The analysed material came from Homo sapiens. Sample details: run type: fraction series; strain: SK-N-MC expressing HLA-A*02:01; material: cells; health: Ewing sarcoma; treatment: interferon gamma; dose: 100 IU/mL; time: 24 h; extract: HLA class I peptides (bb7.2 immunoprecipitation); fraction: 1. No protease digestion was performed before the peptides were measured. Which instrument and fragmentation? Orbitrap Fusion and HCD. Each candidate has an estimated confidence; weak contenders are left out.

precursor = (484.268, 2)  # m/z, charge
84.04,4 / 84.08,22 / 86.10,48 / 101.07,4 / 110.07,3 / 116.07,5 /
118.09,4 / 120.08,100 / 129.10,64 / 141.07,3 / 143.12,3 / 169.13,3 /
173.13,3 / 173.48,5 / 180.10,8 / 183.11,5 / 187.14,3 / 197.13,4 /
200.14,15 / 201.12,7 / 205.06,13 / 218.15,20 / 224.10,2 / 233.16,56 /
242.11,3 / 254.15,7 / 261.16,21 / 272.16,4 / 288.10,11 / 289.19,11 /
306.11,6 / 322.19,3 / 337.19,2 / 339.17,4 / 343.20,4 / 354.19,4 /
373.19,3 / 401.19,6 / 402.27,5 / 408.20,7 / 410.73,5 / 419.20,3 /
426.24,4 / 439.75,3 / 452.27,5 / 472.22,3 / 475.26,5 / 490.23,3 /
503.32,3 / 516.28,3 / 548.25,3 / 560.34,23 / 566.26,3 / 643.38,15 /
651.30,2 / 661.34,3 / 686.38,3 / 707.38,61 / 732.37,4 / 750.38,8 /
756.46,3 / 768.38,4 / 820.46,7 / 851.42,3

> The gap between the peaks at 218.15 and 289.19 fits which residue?
The interval measures 71.04 and matches alanine (A), residue mass 71.04.

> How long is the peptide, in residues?
Peptide length = 9 residues.

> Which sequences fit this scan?
FLM[+15.9949]GTIAKA
Reliability: 0.99
Lower-ranked matches: -

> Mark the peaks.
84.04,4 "none" / 84.08,22 "imm(K-NH3)" / 86.10,48 "imm(L/I)" / 101.07,4 "none" / 110.07,3 "none" / 116.07,5 "none" /
118.09,4 "none" / 120.08,100 "imm(F)" / 129.10,64 "none" / 141.07,3 "none" / 143.12,3 "none" / 169.13,3 "none" /
173.13,3 "none" / 173.48,5 "none" / 180.10,8 "none" / 183.11,5 "none" / 187.14,3 "none" / 197.13,4 "none" /
200.14,15 "y2-H2O+" / 201.12,7 "y2-NH3+" / 205.06,13 "int. M[+15.9949]G" / 218.15,20 "y2+" / 224.10,2 "none" / 233.16,56 "a2+" /
242.11,3 "none" / 254.15,7 "none" / 261.16,21 "b2+" / 272.16,4 "y3-NH3+" / 288.10,11 "int. M[+15.9949]GT-H2O" / 289.19,11 "y3+" /
306.11,6 "int. M[+15.9949]GT" / 322.19,3 "y7-CH4SO++" / 337.19,2 "none" / 339.17,4 "none" / 343.20,4 "int. GTIA" / 354.19,4 "y7++" /
373.19,3 "none" / 401.19,6 "none" / 402.27,5 "y4+" / 408.20,7 "b3+" / 410.73,5 "y8++" / 419.20,3 "int. LM[+15.9949]GT" /
426.24,4 "none" / 439.75,3 "b8++" / 452.27,5 "precursor-CH4SO++" / 472.22,3 "none" / 475.26,5 "precursor-H2O++" / 490.23,3 "none" /
503.32,3 "y5+" / 516.28,3 "none" / 548.25,3 "b5-H2O+" / 560.34,23 "y6+" / 566.26,3 "b5+" / 643.38,15 "y7-CH4SO+" /
651.30,2 "none" / 661.34,3 "b6-H2O+" / 686.38,3 "b7-CH4SO+" / 707.38,61 "y7+" / 732.37,4 "b7-H2O+" / 750.38,8 "b7+" /
756.46,3 "y8-CH4SO+" / 768.38,4 "none" / 820.46,7 "y8+" / 851.42,3 "none"

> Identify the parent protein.
Cortactin-binding protein 2 (CTTNBP2, Q8WZ74), residues 1244 to 1252.

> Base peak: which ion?
You are looking at imm(F) at m/z 120.08, which corresponds to the immonium ion of phenylalanine.